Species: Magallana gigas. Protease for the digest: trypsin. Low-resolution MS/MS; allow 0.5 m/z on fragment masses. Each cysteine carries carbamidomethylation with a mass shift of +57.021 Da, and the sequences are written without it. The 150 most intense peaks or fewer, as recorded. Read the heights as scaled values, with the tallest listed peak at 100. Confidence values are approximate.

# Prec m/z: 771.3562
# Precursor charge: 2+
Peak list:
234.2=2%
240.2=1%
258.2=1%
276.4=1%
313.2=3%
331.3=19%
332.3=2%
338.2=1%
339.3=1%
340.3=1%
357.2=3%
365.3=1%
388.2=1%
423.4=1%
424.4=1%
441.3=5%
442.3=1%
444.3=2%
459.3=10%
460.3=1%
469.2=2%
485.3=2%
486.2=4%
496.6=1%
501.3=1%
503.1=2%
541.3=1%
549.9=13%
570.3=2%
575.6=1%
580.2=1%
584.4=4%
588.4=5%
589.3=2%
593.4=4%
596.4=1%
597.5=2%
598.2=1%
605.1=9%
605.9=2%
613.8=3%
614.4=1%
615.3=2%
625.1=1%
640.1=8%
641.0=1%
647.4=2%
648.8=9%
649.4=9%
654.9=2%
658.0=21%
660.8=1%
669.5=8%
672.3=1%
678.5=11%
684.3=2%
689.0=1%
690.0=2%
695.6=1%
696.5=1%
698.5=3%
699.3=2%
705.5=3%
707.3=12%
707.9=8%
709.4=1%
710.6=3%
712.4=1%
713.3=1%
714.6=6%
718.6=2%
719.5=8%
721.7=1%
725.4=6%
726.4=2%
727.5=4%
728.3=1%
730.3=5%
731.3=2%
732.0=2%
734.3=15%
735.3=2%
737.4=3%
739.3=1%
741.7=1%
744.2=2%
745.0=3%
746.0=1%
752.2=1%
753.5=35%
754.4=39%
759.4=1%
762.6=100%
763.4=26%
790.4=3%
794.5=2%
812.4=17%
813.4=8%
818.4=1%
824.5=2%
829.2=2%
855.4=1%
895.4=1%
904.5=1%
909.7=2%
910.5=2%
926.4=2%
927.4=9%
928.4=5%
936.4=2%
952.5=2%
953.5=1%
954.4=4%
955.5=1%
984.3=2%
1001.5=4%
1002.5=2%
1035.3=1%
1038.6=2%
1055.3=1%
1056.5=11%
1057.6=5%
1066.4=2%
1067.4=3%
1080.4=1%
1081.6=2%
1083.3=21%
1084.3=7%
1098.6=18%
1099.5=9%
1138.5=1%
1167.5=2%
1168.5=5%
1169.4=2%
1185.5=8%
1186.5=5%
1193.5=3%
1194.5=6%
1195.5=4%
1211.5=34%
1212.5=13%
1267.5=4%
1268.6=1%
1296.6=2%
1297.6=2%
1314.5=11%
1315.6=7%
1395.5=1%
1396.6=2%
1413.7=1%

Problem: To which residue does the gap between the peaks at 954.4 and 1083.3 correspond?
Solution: Here the gap is 128.9, a match for glutamate (E) with its residue mass of 129.0.

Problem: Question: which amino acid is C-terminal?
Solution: Lysine, symbol K.

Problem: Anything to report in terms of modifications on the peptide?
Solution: Negative.

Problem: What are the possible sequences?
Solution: NIEEEDSHEKPSK
Estimated probability: 99%

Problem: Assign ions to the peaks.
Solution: 331.3 -> y_3, 459.3 -> y_4, 588.4 -> y_5, 725.4 -> y_6, 812.4 -> y_7, 927.4 -> y_8, 1056.5 -> y_9, 1185.5 -> y_10, 593.4 -> y_10++, 1314.5 -> y_11, 658.0 -> y_11++, 357.2 -> b_3, 486.2 -> b_4, 730.3 -> b_6, 954.4 -> b_8, 1083.3 -> b_9, 1211.5 -> b_10, 313.2 -> y_3-H2O, 441.3 -> y_4-H2O, 707.3 -> y_6-H2O, 1038.6 -> y_9-H2O, 1167.5 -> y_10-H2O, 1168.5 -> y_10-NH3, 1296.6 -> y_11-H2O, 648.8 -> y_11-H2O++, 1066.4 -> b_9-NH3, 1193.5 -> b_10-H2O, 1194.5 -> b_10-NH3, 762.6 -> parent-H2O++, 460.3 -> y_4 13C, 589.3 -> y_5 13C, 726.4 -> y_6 13C, 731.3 -> b_6 13C, 813.4 -> y_7 13C, 928.4 -> y_8 13C, 955.5 -> b_8 13C, 1057.6 -> y_9 13C, 1084.3 -> b_9 13C, 1169.4 -> y_10-NH3 13C, 1186.5 -> y_10 13C, 1195.5 -> b_10-NH3 13C, 1212.5 -> b_10 13C, 1315.6 -> y_11 13C

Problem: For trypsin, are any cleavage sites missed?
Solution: No missed sites.